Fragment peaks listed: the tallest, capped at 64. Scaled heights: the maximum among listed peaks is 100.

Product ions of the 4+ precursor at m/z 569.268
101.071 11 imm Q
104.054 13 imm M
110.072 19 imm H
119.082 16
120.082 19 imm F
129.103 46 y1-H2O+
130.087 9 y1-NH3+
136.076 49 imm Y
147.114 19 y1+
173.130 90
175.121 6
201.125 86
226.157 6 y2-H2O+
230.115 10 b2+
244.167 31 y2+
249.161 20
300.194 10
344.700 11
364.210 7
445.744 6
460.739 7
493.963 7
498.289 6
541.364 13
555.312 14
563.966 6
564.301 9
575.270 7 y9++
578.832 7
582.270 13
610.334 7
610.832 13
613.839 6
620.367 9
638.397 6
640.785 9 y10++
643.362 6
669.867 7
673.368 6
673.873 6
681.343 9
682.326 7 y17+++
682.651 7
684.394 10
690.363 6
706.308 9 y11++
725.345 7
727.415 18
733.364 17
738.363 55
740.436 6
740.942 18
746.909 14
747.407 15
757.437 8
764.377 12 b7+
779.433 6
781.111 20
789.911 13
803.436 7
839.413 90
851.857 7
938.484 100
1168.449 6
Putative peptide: TQGRGTYVMMFDHYEDVPK, probability 90%
Mods: none; Theoretical neutral mass: 2273.0245 Da; Intensity explained: 25%; Backbone bonds with an ion: 7 of 18; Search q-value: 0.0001; From protein: Elongation factor G (fusA, A0A8S0W1Y7); Location: 661-679; Taxon: Acididesulfobacillus acetoxydans; Precursor neutral mass: 2273.043 Da
Probably co-isolated: TVVTGVEMFR [z=2] - y1+ 175.121, b2+ 201.125, b3+ 300.194, y5+ 681.343, y6+ 738.363, y7+ 839.413, y8+ 938.484

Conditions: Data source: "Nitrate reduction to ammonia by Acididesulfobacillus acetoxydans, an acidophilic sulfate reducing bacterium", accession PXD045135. In terms of species, the sample is from Acididesulfobacillus acetoxydans. Recorded for this sample: strain: DSM 29876; material: cells; medium: anoxic basal medium with glycerol and yeast extract; time: mid-exponential phase; treatment: sulfate as electron acceptor (20 mM sulfate). The protease used was trypsin. Setup: Orbitrap Exploris 480, HCD.